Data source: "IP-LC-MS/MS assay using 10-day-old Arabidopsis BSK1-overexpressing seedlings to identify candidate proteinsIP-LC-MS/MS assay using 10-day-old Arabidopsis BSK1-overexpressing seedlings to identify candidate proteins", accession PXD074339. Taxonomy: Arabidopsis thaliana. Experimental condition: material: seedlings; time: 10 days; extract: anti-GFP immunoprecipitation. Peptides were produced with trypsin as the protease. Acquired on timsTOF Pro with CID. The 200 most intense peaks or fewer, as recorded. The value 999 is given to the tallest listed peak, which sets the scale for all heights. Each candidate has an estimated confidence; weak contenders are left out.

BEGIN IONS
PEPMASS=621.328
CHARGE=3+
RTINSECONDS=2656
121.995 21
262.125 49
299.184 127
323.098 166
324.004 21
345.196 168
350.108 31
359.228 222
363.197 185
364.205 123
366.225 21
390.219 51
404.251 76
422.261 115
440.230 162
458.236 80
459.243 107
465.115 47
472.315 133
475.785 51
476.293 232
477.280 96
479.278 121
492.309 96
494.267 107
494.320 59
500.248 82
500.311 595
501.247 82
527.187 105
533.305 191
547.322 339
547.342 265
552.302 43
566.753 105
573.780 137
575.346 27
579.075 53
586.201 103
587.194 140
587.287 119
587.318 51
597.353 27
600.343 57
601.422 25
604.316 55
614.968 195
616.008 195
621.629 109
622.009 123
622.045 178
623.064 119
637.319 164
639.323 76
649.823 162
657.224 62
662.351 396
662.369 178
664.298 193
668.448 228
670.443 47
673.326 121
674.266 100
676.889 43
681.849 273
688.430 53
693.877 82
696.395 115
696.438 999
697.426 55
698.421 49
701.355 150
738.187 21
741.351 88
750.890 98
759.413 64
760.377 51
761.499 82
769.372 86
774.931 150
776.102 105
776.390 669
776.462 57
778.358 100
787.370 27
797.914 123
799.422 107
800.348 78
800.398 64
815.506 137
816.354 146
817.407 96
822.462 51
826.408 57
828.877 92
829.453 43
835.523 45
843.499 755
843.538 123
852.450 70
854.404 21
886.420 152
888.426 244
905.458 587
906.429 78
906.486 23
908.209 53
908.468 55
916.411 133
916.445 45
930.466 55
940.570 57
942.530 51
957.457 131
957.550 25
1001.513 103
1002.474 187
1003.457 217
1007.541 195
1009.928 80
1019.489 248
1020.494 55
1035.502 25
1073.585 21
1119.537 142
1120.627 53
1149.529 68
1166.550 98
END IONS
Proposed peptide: MRVIPVFNENDAISTR - 0.99
Formula: C80H132N24O25S | Calculated mass: 1860.9516 Da | Bonds covered: 10 of 15 | Precursor neutral mass: 1860.962 Da | Residues whose order the peaks leave open: M1-I4, S14-R16
Interpreted peaks:
696.438 b(6)
843.499 b(7)
776.390 y(7)
500.311 b(4)
905.458 y(8)
662.351 y(6)
547.322 y(5)
681.849 y(12)(2+)
1019.489 y(9)
888.426 y(8)-NH3
476.293 y(4)
359.228 a(3)
1002.474 y(9)-NH3
363.197 y(3)
345.196 y(3)-H2O
649.823 b(11)-NH3(2+)
815.506 a(7)
299.184 b(5)(2+)
479.278 b(8)(2+)
673.326 y(12)-NH3(2+)
587.287 internal-PVFNE
422.261 b(7)(2+)
1166.550 y(10)
501.247 y(9)-H2O(2+)
1149.529 y(10)-NH3
1020.494 y(9) iso1
597.353 b(5)
957.550 b(8)